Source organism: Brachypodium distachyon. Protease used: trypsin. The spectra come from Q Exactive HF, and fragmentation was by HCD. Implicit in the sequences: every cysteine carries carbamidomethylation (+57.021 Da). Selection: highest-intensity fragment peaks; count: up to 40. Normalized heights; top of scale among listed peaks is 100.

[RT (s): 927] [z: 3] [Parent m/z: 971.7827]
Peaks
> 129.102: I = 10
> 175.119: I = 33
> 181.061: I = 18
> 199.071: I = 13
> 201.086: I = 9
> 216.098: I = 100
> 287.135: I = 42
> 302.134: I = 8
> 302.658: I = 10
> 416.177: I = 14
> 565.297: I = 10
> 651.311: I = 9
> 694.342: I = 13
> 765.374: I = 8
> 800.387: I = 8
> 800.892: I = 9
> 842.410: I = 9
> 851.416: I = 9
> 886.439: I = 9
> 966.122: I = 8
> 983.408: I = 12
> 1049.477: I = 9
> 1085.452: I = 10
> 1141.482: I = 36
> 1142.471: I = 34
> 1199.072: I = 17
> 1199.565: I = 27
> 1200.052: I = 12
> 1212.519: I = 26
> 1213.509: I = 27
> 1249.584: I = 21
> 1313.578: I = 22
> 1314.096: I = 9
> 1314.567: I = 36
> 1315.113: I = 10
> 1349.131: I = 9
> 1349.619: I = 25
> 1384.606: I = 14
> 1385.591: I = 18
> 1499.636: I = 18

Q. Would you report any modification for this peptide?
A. Yes. The peptide carries the following: deamidation on N14.

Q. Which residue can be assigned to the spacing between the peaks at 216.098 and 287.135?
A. The match is alanine (A): gap 71.037, residue mass 71.037.

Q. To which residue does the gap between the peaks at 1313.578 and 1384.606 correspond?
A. Here the gap is 71.028, a match for alanine (A) with its residue mass of 71.037.

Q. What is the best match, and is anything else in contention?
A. SQAETGEIKGHYLN(+0.98)ATAGTCEEMMKR, confident, 98%

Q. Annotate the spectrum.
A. y1 = 175.12, y4 = 565.30, y5 = 694.34, y7 = 983.41, y9 = 1141.48, y10 = 1212.52, y11 = 1313.58, y12 = 1384.61, y13 = 1499.64, y18^2 = 1049.48, y21^2 = 1199.07, y22^2 = 1249.58, y23^2 = 1314.10, y24^2 = 1349.62, b2 = 216.10, b3 = 287.14, b4 = 416.18, b12^2 = 651.31, b14^2 = 765.37, b15^2 = 800.89, b16^2 = 851.42, b2-NH3 = 199.07, b16-H2O^2 = 842.41, int(AE) = 201.09, int(AET) = 302.13, y21^2 iso1 = 1199.57